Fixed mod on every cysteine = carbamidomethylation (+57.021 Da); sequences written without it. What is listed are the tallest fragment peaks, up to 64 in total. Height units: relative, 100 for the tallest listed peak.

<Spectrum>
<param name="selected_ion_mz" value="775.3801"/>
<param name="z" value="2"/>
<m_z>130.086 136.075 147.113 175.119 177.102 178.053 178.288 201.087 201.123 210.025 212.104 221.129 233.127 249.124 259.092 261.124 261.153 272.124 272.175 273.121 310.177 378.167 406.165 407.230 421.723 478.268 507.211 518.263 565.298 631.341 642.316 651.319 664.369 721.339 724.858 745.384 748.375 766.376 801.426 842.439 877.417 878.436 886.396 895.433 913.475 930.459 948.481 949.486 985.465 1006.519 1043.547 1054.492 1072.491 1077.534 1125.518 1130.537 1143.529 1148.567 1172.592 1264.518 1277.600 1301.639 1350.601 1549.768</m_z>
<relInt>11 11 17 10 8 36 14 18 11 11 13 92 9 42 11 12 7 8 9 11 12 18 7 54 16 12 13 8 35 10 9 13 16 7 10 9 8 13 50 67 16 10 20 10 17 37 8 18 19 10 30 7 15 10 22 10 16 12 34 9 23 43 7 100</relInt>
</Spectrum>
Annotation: 147.113 is y1 +K, 310.177 is y2 +Y, 407.230 is y3 +P, 478.268 is y4 +A, 565.298 is y5 +S, 664.369 is y6 +V, 801.426 is y7 +H, 930.459 is y8 +E, 1043.547 is y9 +L, 1172.592 is y10 +E, 1301.639 is y11 +E, 651.319 is y11++, 724.858 is y12++ +F, 249.124 is b2 +TF, 378.167 is b3 +E, 507.211 is b4 +E, 886.396 is b7 +LEH, 985.465 is b8 +V, 1072.491 is b9 +S, 1143.529 is b10 +A, 130.086 is y1-NH3, 642.316 is y11-H2O++, 1054.492 is b9-H2O, 1125.518 is b10-H2O, 221.129 is a2, 766.376 is precursor-H2O++, 233.127 is internal-PY-CO, 259.092 is internal-EE, 261.124 is internal-PY, 136.075 is immonium Y
Proposed peptides:
1) TFEELEHVSAPYK: firm
Elemental formula: C71H104N16O23
Theoretical neutral mass: 1548.7460 Da
Share of listed intensity explained: 56%
Taxon: Mus musculus
Measured neutral mass: 1548.746 Da
Residues whose order the peaks leave open: none

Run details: The specimen is from Mus musculus. Mouse spermatogonial stem cells were differentiated in vitro for 48 h by co-culture with testicular somatic cells, and lysates were used for pull-down with biotinylated histone H3 peptides. Unmodified H3, H3K9me2 and H3S10ph peptide baits (three replicates each) were compared to identify modification-specific binding proteins. Experimental condition: strain: EGFP-SSC cell line; material: spermatogonial stem cell lysate; time: 48 h differentiation co-culture; extract: biotin-streptavidin peptide pull-down, on-bead digest. Digestion of the proteins employed trypsin. The measurements were made on Orbitrap Fusion Lumos. Note that fragments of known charge are reported as if singly charged.